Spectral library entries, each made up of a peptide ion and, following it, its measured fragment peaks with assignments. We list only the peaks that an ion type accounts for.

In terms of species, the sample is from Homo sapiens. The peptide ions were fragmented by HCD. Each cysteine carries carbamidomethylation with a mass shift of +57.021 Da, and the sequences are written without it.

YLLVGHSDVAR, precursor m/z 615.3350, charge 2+
110.072	23	H immonium
136.076	54	Y immonium
158.093	3	y1-NH3
175.119	31	y1
185.165	31	internal LV-CO
195.088	7	internal GH
199.181	8	internal LL-CO
213.160	11	internal LV
227.175	8	internal LL
246.156	3	y2
249.160	73	a2
277.155	78	b2
342.675	8	y6^2+
345.224	19	y3
371.186	21	y7^2+
390.239	25	b3
420.720	18	y8^2+
460.252	3	y4
477.262	27	y9^2+
533.805	7	y10^2+
547.287	16	y5
684.347	20	y6
723.353	3	y7-H2O
741.366	100	y7
840.436	52	y8
953.517	46	y9
Probability correct: 0.99

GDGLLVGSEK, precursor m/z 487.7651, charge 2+
129.103	17	y1-H2O
130.088	5	y1-NH3
143.119	17	internal GL-CO
145.062	6	a2
147.114	18	y1
171.113	3	internal GL
173.057	22	b2
185.166	24	internal LV-CO
213.160	13	internal LV
230.079	24	b3
258.146	16	y2-H2O
276.157	7	y2
315.169	45	a4
325.152	18	b4-H2O
343.163	4	b4
345.178	5	y3-H2O
363.189	17	y3
373.174	7	internal VGSE
402.200	19	y4-H2O
420.212	69	y4
456.252	4	b5
501.271	6	y5-H2O
519.282	82	y5
632.365	100	y6
745.456	28	y7
802.478	19	y8
Probability correct: 0.99

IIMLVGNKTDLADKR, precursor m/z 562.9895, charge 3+
175.118	20	y1
185.164	4	internal LV-CO
199.180	89	a2
213.159	3	internal LV
217.136	29	internal IM-CO
227.175	50	b2
243.145	3	internal NK
245.131	26	internal IM
271.139	3	internal VGN
286.186	2	y2-NH3
300.166	3	internal GNK
301.684	3	y5^2+
303.213	100	y2
344.199	4	internal MLV
358.215	19	b3
399.235	2	internal VGNK
401.215	3	y3-NH3
418.239	4	y3
457.283	2	internal IMLV
471.300	3	b4
473.768	4	y8^2+
487.599	4	y13^3+
489.276	7	y4
530.789	5	y9^2+
550.295	2	y10-H2O^2+
550.789	6	y10-NH3^2+
559.300	33	y10^2+
599.829	4	y11-H2O^2+
600.324	5	y11-NH3^2+
602.361	17	y5
608.834	49	y11^2+
656.865	4	y12-NH3^2+
665.376	35	y12^2+
700.365	2	y6-NH3
717.387	12	y6
721.890	5	y13-H2O^2+
722.386	12	y13-NH3^2+
730.896	93	y13^2+
787.438	14	y14^2+
800.424	3	y7-H2O
818.434	30	y7
946.529	8	y8
1060.570	4	y9
1100.567	3	y10-NH3
1117.594	19	y10
1216.663	8	y11
Probability correct: 0.99